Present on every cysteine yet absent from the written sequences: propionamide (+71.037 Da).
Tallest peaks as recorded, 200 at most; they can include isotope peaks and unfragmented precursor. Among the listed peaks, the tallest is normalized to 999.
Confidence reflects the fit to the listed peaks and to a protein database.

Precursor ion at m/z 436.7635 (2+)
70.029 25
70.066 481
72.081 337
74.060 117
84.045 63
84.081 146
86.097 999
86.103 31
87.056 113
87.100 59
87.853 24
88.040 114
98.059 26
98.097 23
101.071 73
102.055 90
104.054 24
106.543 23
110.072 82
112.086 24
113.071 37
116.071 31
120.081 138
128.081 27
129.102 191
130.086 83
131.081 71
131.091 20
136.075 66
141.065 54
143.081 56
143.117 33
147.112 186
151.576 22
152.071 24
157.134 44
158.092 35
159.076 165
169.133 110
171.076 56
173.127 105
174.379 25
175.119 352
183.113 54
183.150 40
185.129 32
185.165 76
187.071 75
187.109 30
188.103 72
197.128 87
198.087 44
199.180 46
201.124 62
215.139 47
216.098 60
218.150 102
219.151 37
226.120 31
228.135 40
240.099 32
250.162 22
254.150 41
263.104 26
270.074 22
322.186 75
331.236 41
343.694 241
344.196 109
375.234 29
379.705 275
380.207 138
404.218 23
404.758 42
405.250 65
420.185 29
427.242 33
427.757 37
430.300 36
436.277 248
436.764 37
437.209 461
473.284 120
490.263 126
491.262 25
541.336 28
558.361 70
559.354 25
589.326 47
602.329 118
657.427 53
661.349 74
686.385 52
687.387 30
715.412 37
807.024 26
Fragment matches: 72.081: V immonium | 74.060: T immonium | 84.045: Q-NH3 immonium | 84.081: K-NH3 immonium | 86.097: L/I immonium | 87.056: a1 | 87.100: L/I immonium isotope | 101.071: Q immonium | 129.102: y1-H2O | 130.086: y1-NH3 | 131.091: y1-NH3 isotope | 147.112: y1 | 188.103: a2 | 198.087: b2-H2O | 201.124: y2-NH3 | 216.098: b2 | 218.150: y2 | 331.236: y3 | 427.757: prec-H2O 2+ | 430.300: y4 | 436.764: prec 2+ | 541.336: y5-NH3 | 558.361: y5 | 657.427: y6
Proposed sequence: NTVQVLAK (99%)
Formula: C38H69N11O12; Monoisotopic mass: 871.5127 Da; Precursor error: -0.3 ppm; Backbone bonds with an ion: 6 of 7; From protein: Uricase (UOX, Q3MHG7); Residues: 73-80; Organism: Bos taurus; Precursor neutral mass: 871.512 Da

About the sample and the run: Sampled organism(s): Bos taurus. Sample details: strain: German Holstein; material: kidney cortex and medulla; medium: total mixed ration, 15% crude protein. Cleavage enzyme: trypsin. Acquisition was done on Q Exactive HF.